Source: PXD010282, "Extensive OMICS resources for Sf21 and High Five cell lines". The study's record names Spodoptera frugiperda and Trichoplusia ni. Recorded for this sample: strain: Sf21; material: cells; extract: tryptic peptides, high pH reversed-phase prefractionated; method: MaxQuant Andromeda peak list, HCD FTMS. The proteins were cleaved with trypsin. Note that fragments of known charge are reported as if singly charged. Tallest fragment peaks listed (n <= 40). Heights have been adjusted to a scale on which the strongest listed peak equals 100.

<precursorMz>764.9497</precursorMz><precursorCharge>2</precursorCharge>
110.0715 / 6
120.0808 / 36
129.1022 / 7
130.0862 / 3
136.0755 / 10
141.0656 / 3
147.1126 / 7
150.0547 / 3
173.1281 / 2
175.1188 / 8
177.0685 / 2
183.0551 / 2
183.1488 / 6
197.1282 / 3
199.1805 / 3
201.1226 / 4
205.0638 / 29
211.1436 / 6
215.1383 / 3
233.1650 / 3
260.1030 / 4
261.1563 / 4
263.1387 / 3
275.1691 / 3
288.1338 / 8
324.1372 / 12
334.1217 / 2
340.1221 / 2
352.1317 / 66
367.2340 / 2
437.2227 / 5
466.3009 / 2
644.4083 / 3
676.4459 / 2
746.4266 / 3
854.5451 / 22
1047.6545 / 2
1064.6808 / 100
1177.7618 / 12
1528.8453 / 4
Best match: M[+15.9949]GFIPLPLGVVITR, 90%
Modified residues: oxidation on M1; Precursor error: +0.1 ppm; Backbone bonds with an ion: 6 of 13; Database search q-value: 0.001; Precursor neutral mass: 1527.885 Da
Ions assigned: immonium F at 120.0808, b2-CH4SO at 141.0656, y1 at 175.1188, a2 at 177.0685, internal IP-CO at 183.1488, internal IT-H2O at 197.1282, b2 at 205.0638, internal IP at 211.1436, internal IT at 215.1383, b3-CH4SO at 288.1338, a3 at 324.1372, b3-H2O at 334.1217, b3 at 352.1317, internal PLGV at 367.2340, internal PLGVV at 466.3009, y6 at 644.4083, y8 at 854.5451, y10-NH3 at 1047.6545, y10 at 1064.6808, y11 at 1177.7618